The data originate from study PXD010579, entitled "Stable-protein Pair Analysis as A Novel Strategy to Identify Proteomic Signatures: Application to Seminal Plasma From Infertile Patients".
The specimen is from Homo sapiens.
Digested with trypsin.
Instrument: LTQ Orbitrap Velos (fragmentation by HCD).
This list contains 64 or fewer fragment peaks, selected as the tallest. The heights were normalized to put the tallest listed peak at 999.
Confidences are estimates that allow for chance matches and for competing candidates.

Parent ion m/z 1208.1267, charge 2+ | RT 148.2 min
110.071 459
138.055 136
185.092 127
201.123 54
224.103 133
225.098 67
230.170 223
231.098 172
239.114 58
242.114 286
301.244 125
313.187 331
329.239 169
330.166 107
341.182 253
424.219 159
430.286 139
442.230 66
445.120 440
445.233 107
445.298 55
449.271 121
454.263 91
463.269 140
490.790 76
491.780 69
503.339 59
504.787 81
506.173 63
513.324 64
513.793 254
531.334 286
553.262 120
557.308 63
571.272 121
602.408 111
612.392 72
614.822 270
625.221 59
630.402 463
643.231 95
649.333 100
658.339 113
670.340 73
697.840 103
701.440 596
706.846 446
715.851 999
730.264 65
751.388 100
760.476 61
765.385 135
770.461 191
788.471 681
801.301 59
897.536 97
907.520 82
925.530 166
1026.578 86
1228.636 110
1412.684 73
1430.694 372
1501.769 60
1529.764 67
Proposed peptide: [+229.1629]-VTTVASHTSDSDVPSGVTEVVV 0.99
Modified residues: a TMT 6/10/11-plex tag on the N-terminus
Calculated monoisotopic mass: 2414.2380 Da
Share of listed intensity explained: 72%
Source protein: Clusterin (CLU, P10909)
Location: 386-407
Protein's organism: Homo sapiens
Observed mass: 2414.239 Da
Termini: one end was not made by the enzyme
Stretches of unproven order: S9-D10, P14-V22
What each peak is: {"715.85": "b12^2", "788.47": "b6", "701.44": "b5", "630.40": "b4", "110.07": "immonium H", "706.85": "b12-H2O^2", "1430.69": "b12", "531.33": "b3", "242.11": "internal PSG", "341.18": "internal VPSG", "230.17": "intact tag", "770.46": "b6-H2O", "231.10": "internal TE", "329.24": "b1", "925.53": "b7", "430.29": "b2", "765.39": "b13^2", "224.10": "internal PSG-H2O", "185.09": "internal PS", "301.24": "a1", "571.27": "internal PSGVTE", "658.34": "b11^2", "602.41": "a4", "1228.64": "b10", "330.17": "internal VTE", "649.33": "b11-H2O^2", "897.54": "a7", "1026.58": "b8", "907.52": "b7-H2O", "1412.68": "b12-H2O", "612.39": "b4-H2O", "225.10": "internal SH", "1529.76": "b13", "442.23": "internal PSGVT", "513.32": "b3-H2O", "760.48": "a6", "1501.77": "a13", "503.34": "a3", "239.11": "internal HT", "201.12": "internal TV"}